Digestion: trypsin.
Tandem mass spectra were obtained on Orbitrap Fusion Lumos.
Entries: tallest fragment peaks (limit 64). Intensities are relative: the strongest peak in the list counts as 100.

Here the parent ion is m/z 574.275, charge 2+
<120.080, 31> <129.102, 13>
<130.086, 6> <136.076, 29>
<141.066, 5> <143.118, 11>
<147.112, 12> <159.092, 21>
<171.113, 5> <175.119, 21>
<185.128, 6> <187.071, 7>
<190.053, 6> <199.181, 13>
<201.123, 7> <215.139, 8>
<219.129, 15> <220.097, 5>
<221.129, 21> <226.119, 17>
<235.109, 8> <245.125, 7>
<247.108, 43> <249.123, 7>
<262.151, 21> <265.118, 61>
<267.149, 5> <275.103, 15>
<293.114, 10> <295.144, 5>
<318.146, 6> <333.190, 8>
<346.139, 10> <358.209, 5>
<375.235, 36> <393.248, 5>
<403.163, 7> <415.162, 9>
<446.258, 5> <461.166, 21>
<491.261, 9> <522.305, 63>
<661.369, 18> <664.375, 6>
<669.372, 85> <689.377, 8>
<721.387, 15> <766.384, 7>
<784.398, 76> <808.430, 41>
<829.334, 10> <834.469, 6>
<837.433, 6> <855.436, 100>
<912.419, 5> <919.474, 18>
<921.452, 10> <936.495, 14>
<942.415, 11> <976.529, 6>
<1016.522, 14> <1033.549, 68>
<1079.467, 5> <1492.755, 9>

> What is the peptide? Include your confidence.
EYADFFLSR (near certain, 99%)

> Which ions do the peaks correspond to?
ion	m/z
y1	175.12
y2	262.15
y3	375.24
y4	522.31
y5	669.37
y6	784.40
y7	855.44
b2	293.11
y2-NH3	245.13
y3-NH3	358.21
y6-H2O	766.38
y7-H2O	837.43
b2-H2O	275.10
b3-H2O	346.14
b4-H2O	461.17
a2	265.12
int. AD	187.07
int. LS	201.12
int. YA	235.11
int. FF-CO	267.15
int. FF	295.14
immonium F	120.08
immonium Y	136.08
Further peaks fit a co-eluting peptide: IPQFGLGTWK, charge 2, m/z 573.82; its peaks: y1 147.11, y2 333.19, y4 491.26, y6 661.37, y7 808.43, y8 936.50, y9 1033.55